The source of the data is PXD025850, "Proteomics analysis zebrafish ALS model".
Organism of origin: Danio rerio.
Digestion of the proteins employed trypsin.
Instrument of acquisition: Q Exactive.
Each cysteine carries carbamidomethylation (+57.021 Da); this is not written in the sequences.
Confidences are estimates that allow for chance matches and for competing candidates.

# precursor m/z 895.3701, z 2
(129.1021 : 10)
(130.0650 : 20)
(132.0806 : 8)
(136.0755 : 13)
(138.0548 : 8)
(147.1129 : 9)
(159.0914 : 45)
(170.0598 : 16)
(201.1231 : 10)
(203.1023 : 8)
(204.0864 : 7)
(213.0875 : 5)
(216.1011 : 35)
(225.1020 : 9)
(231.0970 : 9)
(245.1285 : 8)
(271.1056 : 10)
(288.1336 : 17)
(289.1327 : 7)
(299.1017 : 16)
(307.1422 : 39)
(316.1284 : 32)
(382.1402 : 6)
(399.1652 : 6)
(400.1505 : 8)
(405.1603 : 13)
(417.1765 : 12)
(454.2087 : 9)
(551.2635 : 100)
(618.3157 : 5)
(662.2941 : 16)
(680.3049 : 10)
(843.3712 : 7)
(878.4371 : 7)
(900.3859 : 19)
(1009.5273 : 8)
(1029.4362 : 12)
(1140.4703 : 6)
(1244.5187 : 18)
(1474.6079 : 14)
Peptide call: WETESQEGYEPFCK
Chance of being right: 0.99
Alternative assignments: none in contention
PTMs: only the fixed ones | Intensity explained: 72% | Protein: Gastrotropin (fabp6, Q6IMW5) | Precursor neutral mass: 1788.726 Da
Matched peaks:
(129.1021 : 10) [y1-H2O]
(130.0650 : 20) [unknown]
(132.0806 : 8) [unknown]
(136.0755 : 13) [Imm-Y]
(138.0548 : 8) [unknown]
(147.1129 : 9) [y1]
(159.0914 : 45) [Imm-W]
(170.0598 : 16) [unknown]
(201.1231 : 10) [unknown]
(203.1023 : 8) [ET-CO internal]
(204.0864 : 7) [unknown]
(213.0875 : 5) [ET-H2O internal]
(216.1011 : 35) [unknown]
(225.1020 : 9) [unknown]
(231.0970 : 9) [ET internal]
(245.1285 : 8) [PF internal]
(271.1056 : 10) [unknown]
(288.1336 : 17) [a2]
(289.1327 : 7) [y2-H2O]
(299.1017 : 16) [unknown]
(307.1422 : 39) [y2]
(316.1284 : 32) [b2]
(382.1402 : 6) [unknown]
(399.1652 : 6) [b3-H2O]
(400.1505 : 8) [unknown]
(405.1603 : 13) [PFC internal]
(417.1765 : 12) [b3]
(454.2087 : 9) [y3]
(551.2635 : 100) [y4]
(618.3157 : 5) [unknown]
(662.2941 : 16) [y5-H2O]
(680.3049 : 10) [y5]
(843.3712 : 7) [y6]
(878.4371 : 7) [unknown]
(900.3859 : 19) [y7]
(1009.5273 : 8) [unknown]
(1029.4362 : 12) [y8]
(1140.4703 : 6) [y9-NH3]
(1244.5187 : 18) [y10]
(1474.6079 : 14) [y12]